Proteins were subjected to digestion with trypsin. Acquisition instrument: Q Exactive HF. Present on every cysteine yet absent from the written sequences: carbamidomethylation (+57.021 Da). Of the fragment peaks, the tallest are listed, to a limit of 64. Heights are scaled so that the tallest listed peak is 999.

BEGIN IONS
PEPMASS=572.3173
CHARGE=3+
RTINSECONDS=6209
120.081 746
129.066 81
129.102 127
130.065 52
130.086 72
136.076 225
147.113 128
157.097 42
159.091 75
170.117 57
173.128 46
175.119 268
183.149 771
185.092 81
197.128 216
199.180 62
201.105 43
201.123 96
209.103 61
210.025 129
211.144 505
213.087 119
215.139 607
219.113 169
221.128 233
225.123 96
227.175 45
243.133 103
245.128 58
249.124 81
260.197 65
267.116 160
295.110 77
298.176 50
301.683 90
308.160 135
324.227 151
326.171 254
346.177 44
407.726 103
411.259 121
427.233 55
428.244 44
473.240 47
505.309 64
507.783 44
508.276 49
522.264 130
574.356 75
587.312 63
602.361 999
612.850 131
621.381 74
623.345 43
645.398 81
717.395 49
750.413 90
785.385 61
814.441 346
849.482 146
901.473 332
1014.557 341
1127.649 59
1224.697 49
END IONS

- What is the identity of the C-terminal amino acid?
  The residue is arginine (R).

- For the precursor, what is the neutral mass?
  Take the m/z, subtract 1.00728, multiply what remains by 3, and you get 1713.930 Da.

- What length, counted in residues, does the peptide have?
  15 residues long.

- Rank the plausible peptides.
  1) EITFPILSPDPTTKR - secure, 99%

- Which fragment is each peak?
  120.081 -> imm. F, 157.097 -> int SP-CO, 173.128 -> int LS-CO, 175.119 -> y1, 183.149 -> int PI-CO, 185.092 -> int SP, 199.180 -> int IL-CO, 201.123 -> int LS, 211.144 -> int PI, 213.087 -> int PD, 215.139 -> a2, 221.128 -> int TF-CO, 225.123 -> b2-H2O, 227.175 -> int IL, 243.133 -> b2, 245.128 -> int FP, 249.124 -> int TF, 298.176 -> int LSP, 301.683 -> y5++, 324.227 -> int PIL, 326.171 -> b3-H2O, 346.177 -> int TFP, 407.726 -> y7++, 411.259 -> int PILS, 473.240 -> b4-H2O, 505.309 -> y4, 507.783 -> y9++, 602.361 -> y5, 612.850 -> y11++, 717.395 -> y6, 814.441 -> y7, 901.473 -> y8, 1014.557 -> y9, 1127.649 -> y10, 1224.697 -> y11

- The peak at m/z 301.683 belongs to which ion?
  That peak, m/z 301.683, is y5++: the last 5 residues (PTTKR), charge 2+.

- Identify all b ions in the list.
  b2.